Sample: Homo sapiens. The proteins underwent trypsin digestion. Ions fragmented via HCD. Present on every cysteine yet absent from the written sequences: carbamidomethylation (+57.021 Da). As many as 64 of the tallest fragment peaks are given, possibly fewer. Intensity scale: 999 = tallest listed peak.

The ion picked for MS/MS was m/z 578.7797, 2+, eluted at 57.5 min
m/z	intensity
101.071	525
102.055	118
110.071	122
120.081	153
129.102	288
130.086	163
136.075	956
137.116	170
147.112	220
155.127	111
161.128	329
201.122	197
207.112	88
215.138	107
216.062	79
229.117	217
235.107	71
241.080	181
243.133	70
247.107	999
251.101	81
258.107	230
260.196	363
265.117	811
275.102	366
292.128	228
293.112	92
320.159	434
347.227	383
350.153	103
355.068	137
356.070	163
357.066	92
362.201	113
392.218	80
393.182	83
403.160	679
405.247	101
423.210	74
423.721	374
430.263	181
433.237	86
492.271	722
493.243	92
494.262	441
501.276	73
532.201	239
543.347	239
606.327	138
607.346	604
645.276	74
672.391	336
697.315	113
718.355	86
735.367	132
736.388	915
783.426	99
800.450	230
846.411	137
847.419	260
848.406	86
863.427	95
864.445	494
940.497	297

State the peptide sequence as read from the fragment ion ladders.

For precursor m/z 578.7797 and charge 2+: neutral mass 1155.545 Da.

Starting from water plus a proton (19.018), the y series reads from the C-terminus:
y1 147.112: +128.094 = K
y2 260.196: +113.084 = L/I
y3 347.227: +87.031 = S
y4 494.262: +147.035 = M(+15.99)
y5 607.346: +113.084 = L/I
y6 736.388: +129.042 = E
y7 864.445: +128.057 = Q
Subtract the last y ion from the whole peptide (MH+): 292.11 = a gap that fits E + Y (order open)

From these steps alone: {292.11}QELM[Oxidation]SLK. L = Leu or Ile.

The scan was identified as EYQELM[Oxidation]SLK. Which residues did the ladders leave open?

Gap 292.11 -> EY (292.106)
Whole peptide: calculated 1155.548 Da, measured 1155.545.

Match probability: 99%
Ion assignments:
136.075 Y immonium
736.388 y6
265.117 a2
403.160 b3-H2O
607.346 y5
101.071 Q immonium
864.445 y7
494.262 y4
347.227 y3
423.721 y7-H2O++
275.102 b2-H2O
260.196 y2
672.391 y6-CH4SO
129.102 y1-H2O
847.419 y7-NH3
543.347 y5-CH4SO
532.201 b4-H2O
258.107 internal QE
800.450 y7-CH4SO
292.128 internal YQ
147.112 y1
201.122 internal SL
430.263 y4-CH4SO
130.086 y1-NH3
102.055 a1
215.138 internal EL-CO
293.112 b2
243.133 internal EL